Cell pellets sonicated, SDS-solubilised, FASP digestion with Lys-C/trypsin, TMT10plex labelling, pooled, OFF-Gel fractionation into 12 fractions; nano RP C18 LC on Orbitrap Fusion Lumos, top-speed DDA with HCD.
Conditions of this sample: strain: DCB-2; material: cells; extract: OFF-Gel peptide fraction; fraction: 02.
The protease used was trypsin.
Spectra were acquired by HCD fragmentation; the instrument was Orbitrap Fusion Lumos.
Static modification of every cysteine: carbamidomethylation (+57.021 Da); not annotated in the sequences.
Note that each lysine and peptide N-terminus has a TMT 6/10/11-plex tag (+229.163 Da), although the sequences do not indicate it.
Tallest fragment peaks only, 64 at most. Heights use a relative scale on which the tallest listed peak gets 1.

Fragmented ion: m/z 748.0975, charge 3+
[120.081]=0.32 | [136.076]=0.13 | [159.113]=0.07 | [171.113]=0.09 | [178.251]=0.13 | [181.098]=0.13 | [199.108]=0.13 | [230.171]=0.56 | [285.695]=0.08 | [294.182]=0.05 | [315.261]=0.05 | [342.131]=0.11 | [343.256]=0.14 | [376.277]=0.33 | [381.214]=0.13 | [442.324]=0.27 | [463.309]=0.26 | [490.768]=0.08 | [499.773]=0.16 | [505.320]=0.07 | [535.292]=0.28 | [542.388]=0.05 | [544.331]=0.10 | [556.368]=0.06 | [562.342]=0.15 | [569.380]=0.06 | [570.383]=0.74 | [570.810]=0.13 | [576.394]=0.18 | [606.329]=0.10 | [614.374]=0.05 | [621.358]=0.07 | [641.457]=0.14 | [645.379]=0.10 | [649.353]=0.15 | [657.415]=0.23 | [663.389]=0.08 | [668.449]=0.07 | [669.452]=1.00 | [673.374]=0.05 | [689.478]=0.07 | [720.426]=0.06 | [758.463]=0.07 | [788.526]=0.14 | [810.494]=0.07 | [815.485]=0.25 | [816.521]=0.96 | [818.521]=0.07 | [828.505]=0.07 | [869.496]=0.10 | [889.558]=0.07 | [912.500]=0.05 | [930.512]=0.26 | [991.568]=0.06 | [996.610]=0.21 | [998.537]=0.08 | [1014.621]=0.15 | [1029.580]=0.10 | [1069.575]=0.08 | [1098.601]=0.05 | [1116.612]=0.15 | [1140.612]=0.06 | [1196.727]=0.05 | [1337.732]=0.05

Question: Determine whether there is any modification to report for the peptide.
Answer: None.

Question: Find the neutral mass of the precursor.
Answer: 2241.271 Da, i.e. (m/z − 1.00728) × 3.

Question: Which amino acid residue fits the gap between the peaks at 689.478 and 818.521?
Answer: Delta = 129.043; match: glutamate (E) (residue mass 129.043).

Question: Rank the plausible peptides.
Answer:
1) LVNTPDEAAAAAAEILSK, probability 99%

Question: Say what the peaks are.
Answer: 230.171 -> cleaved tag, 315.261 -> a1, 342.131 -> internal PDE, 343.256 -> b1, 376.277 -> y1, 442.324 -> b2, 463.309 -> y2, 556.368 -> b3, 576.394 -> y3, 657.415 -> b4, 689.478 -> y4, 818.521 -> y5, 869.496 -> b6, 889.558 -> y6, 998.537 -> b7, 1069.575 -> b8, 1140.612 -> b9

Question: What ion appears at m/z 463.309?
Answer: m/z 463.309 is identified as y2, representing the last 2 residues (SK), charge 1+.

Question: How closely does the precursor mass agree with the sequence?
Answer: The deviation from the calculated m/z of 748.0947 is +3.8 ppm.

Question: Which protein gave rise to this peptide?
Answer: Succinate--CoA ligase (ADP-forming) (Dhaf_3089, B8G051), residues 62 to 79.